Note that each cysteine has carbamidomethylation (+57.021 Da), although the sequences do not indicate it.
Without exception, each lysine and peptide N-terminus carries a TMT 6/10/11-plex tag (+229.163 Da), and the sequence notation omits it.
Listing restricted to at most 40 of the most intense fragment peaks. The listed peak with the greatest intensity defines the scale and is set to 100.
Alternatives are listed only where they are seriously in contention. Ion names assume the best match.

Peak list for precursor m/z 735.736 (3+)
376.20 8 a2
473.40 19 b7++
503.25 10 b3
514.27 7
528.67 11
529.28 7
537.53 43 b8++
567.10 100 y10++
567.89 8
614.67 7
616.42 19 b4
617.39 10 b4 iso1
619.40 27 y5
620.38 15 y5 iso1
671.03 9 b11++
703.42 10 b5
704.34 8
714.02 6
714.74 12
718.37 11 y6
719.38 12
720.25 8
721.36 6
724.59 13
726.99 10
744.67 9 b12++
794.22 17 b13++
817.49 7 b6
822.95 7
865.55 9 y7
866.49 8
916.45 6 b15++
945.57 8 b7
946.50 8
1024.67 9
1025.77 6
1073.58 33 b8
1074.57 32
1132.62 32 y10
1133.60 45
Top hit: SSVLSNQQPGLM[Oxidation]VPFSLR
Certainty: confident, 99%
PTMs: oxidation on M12
Formula: C94[13C]4H162N25[15N]O29S
Theoretical neutral mass: 2204.1826 Da
Bonds covered: 10 of 17
From protein: Protein transport protein Sec24A (SEC24A, O95486)
Neutral mass: 2204.186 Da
Order taken from the database: S1-V3, P9-L11, P14-F15, S16-R18

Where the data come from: Sample organism: Homo sapiens. Conditions of this sample: run type: fraction series; strain: Jurkat; material: cells; health: T-cell acute lymphoblastic leukemia cell line; time: 4 hours; tmt channels: vehicle (DMSO) x3, ALV1 1 µM, ALV2 1 µM; fraction: 2. The protease used was trypsin. Peptides were fragmented with CID and the spectra were recorded on Orbitrap Fusion Lumos. Expect fragment mass errors of up to 0.5 m/z.